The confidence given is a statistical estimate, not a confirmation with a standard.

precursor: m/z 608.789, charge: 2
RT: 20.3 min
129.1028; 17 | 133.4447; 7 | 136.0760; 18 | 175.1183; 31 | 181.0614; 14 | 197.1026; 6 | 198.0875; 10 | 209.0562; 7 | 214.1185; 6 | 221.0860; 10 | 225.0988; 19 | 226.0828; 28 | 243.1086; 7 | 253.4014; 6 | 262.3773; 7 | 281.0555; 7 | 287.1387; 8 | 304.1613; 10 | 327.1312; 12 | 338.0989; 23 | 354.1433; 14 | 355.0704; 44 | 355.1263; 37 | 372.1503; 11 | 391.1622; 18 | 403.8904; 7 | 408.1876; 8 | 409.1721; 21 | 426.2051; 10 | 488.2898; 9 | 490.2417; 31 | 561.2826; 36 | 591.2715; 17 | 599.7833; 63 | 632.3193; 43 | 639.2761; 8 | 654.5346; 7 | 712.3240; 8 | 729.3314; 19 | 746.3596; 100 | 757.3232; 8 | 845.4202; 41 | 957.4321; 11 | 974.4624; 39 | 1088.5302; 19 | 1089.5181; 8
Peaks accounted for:
- y_1, 175.1183
- y_2, 304.1613
- y_3, 490.2417
- y_4, 561.2826
- y_5, 632.3193
- y_6, 746.3596
- y_7, 845.4202
- y_8, 974.4624
- y_9, 1088.5302
- b_2, 243.1086
- b_3, 372.1503
- y_2-NH3, 287.1387
- y_6-NH3, 729.3314
- y_8-NH3, 957.4321
- b_2-H2O, 225.0988
- b_2-NH3, 226.0828
- b_3-H2O, 354.1433
- b_3-NH3, 355.1263
- b_6-NH3, 639.2761
- prec-H2O++, 599.7833
- int(VN), 214.1185
Top hit: QNEVNAAWER (prob. 99%)
Molecular formula: C51H77N17O18
Monoisotopic mass: 1215.5632 Da
Bond coverage: 9 of 9
Stretches of unproven order: none

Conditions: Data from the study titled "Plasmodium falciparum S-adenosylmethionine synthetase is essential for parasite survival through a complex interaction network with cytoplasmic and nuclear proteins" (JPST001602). Sample details: organism: Plasmodium falciparum; strain: NF54; extract: streptavidin pull-down of biotinylated proteins; method: nanoLC-MS/MS Orbitrap Exploris 480 DDA positive mode. Digestion: trypsin. MS/MS fragmentation: HCD.